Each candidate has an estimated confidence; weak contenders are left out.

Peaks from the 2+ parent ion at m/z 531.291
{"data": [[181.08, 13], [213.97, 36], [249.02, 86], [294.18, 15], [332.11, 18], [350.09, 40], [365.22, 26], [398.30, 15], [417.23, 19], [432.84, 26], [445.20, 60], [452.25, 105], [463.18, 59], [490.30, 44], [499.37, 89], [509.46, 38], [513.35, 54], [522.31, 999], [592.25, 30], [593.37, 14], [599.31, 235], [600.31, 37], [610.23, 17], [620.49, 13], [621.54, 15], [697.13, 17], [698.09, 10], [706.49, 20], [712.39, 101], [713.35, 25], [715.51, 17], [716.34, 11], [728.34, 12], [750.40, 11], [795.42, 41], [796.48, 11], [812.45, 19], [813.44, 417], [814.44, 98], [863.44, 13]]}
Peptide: TM[Oxidation]TLFSALR[Label:13C(6)]
Est. probability: 0.99
Molecular formula: C40[13C]6H78N12O14S
Theoretical neutral mass: 1060.5682 Da
Matched intensity: 83%
Protein match: Cytoplasmic dynein 1 heavy chain 1 (DYNC1H1, Q14204)
Protein's organism: Homo sapiens
Observed mass: 1060.567 Da
Marked peaks:
ion	m/z
y1	181.08
b2	249.02
y2	294.18
b3	350.09
y3	365.22
b4-18	445.20
y4	452.25
b4	463.18
prec-18(2+)	522.31
b5-18	592.25
b5-18 isotope	593.37
y5	599.31
y5 isotope	600.31
b5	610.23
y6	712.39
y6 isotope	713.35
y7-18	795.42
y7	813.44
y7 isotope	814.44

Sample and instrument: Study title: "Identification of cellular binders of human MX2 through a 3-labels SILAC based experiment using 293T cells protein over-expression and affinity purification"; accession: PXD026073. Organism(s): Homo sapiens. Experimental condition: strain: 293T; material: cell lysate; extract: streptavidin affinity purification. Digestion protease: trypsin. Instrument used: LTQ Orbitrap Velos. Fragment tolerance: 0.5 m/z.